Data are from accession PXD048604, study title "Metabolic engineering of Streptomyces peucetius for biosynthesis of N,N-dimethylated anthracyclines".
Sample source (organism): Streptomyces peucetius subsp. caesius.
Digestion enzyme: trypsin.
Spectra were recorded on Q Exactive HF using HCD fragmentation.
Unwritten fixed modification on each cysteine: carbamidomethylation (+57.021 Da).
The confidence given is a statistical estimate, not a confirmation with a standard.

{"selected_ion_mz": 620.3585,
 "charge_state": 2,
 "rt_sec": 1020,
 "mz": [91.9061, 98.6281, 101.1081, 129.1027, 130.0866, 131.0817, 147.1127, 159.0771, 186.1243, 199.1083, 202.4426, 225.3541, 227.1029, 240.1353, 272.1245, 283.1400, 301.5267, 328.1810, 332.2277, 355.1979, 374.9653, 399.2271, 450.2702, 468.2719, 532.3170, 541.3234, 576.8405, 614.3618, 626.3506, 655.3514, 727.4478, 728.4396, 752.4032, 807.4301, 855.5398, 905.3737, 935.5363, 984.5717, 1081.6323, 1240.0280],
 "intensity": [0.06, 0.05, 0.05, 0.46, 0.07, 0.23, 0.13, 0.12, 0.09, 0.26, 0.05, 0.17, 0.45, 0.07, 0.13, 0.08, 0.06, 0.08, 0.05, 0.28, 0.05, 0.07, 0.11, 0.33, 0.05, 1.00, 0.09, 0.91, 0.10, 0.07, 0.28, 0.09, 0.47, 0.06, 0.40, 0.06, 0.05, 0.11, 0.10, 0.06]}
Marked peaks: y1 = 147.11; y3 = 332.23; y6 = 614.36; y7 = 727.45; y8 = 855.54; y9 = 984.57; y10 = 1081.63; y10(2+) = 541.32; y11(2+) = 576.84; b2 = 159.08; b6 = 626.35; y1-H2O = 129.10; y1-NH3 = 130.09; y10-H2O(2+) = 532.32; a2 = 131.08; int GK = 186.12; int PE-CO = 199.11; int PE = 227.10; int PNA = 283.14; int PEK = 355.20; Imm-K = 101.11
Call: SAPEKIPNAGKK [99%]
Modified residues: none
Molecular formula: C54H94N16O17
Monoisotopic mass: 1238.6983 Da
Backbone bonds with an ion: 8 of 11
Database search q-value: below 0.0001
From protein: Coproheme decarboxylase (chdC, A0ABY6IDR7)
Protein positions: 2-13
Protein's organism: Streptomyces peucetius
Neutral mass: 1238.702 Da